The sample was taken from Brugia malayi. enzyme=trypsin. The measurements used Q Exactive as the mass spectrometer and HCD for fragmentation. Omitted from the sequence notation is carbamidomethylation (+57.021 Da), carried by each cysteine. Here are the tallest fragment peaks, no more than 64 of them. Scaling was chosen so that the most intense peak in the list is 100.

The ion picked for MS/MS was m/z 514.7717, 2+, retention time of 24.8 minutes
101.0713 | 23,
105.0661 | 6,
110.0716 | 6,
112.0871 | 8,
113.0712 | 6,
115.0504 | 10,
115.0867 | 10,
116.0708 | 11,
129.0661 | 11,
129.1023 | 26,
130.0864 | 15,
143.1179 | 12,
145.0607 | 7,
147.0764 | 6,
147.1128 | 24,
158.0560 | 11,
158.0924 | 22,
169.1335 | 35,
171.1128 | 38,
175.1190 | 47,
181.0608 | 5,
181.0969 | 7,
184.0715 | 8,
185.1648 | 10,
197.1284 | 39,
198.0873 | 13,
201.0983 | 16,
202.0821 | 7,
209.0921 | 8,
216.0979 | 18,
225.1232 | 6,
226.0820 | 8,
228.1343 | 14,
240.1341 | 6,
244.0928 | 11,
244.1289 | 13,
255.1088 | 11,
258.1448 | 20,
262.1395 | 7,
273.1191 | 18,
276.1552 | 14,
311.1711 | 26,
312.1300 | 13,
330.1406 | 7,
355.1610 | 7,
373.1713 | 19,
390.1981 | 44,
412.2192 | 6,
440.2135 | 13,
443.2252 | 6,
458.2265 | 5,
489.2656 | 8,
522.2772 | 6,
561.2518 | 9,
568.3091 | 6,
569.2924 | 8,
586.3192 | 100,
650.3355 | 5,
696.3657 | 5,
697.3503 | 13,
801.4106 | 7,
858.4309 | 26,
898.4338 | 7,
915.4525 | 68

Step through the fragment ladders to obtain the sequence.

The precursor has m/z 514.7717 and charge 2+, which gives a neutral mass of 1027.529 Da.

y ladder (C-terminus first), start = water + proton (19.018):
y1 147.1128: +128.0950 = K
y2 276.1552: +129.0424 = E
y3 390.1981: +114.0429 = N
y4 489.2656: +99.0675 = V
y5 586.3192: +97.0536 = P
y7 801.4106: +215.0914 = a gap that may be N + T, or Q + S (this step gives no order)
y8 858.4309: +57.0203 = G
y9 915.4525: +57.0216 = G
The last y ion falls 113.08 short of MH+, which corresponds to L/I

b ladder, starting at 1.007 for a proton, read from the N-terminus:
b2 171.1128: +170.1055 = a gap that may be A + V, or G + L/I (this step gives no order)
b3 228.1343: +57.0215 = G
b5 443.2252: +215.0909 = a gap that may be N + T, or Q + S (this step gives no order)

What the steps support is LGG[215.0909 Da]PVNEK; they leave the rest open. Each L may be isoleucine.

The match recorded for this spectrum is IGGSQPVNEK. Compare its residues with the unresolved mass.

215.0909: SQ, 215.091 by calculation
The peptide's calculated mass is 1027.530 Da.

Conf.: confident
Labelled peaks: {"imm(Q)": 101.0713, "int. GG": 115.0504, "y1-H2O": 129.1023, "y1-NH3": 130.0864, "a2": 143.1179, "int. GS": 145.0607, "y1": 147.1128, "int. PV-CO": 169.1335, "b2": 171.1128, "int. GGS-H2O": 184.0715, "int. PV": 197.1284, "int. SQ-H2O": 198.0873, "int. GGS": 202.0821, "int. SQ": 216.0979, "int. NE-H2O": 226.0820, "b3": 228.1343, "int. NE": 244.0928, "int. GSQ-H2O": 255.1088, "y2-H2O": 258.1448, "int. GSQ": 273.1191, "y2": 276.1552, "int. PVN": 311.1711, "int. GGSQ": 330.1406, "y3-NH3": 373.1713, "y3": 390.1981, "int. SQPV": 412.2192, "int. PVNE": 440.2135, "b5": 443.2252, "y9^2": 458.2265, "y4": 489.2656, "y5-H2O": 568.3091, "y5-NH3": 569.2924, "y5": 586.3192, "y6-H2O": 696.3657, "y6-NH3": 697.3503, "y7": 801.4106, "y8": 858.4309, "y9-NH3": 898.4338, "y9": 915.4525}